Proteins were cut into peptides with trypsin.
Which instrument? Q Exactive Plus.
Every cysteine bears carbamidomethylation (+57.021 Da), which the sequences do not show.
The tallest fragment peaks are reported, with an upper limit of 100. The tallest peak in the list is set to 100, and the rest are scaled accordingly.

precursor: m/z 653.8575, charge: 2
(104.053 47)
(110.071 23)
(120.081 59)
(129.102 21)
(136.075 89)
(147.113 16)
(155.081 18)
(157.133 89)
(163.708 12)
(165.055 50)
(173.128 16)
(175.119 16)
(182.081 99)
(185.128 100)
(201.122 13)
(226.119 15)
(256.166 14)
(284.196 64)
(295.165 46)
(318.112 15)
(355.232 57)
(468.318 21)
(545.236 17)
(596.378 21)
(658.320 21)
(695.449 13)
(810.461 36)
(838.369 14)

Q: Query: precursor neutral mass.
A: By the relation M = (m/z − 1.00728) × 2, M is 1305.700 Da.

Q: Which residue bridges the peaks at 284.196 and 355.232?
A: It works out to 71.036, which fits alanine (A) (residue mass 71.037).

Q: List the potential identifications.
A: ALVALGAVDMALY (very strong)

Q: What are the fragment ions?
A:
mz,ion
182.08,y1
295.17,y2
185.13,b2
284.20,b3
355.23,b4
468.32,b5
596.38,b7
695.45,b8
157.13,a2
318.11,internal DMA
104.05,Imm-M
136.08,Imm-Y

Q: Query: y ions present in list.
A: y1 and y2.

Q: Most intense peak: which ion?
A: m/z 185.128 is labelled b2, which refers to the first 2 residues (AL), charge 1+.

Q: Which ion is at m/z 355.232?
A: Ion b4 is the peak at m/z 355.232: the first 4 residues (ALVA), charge 1+.

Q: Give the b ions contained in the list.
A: b2, b3, b4, b5, b7 and b8.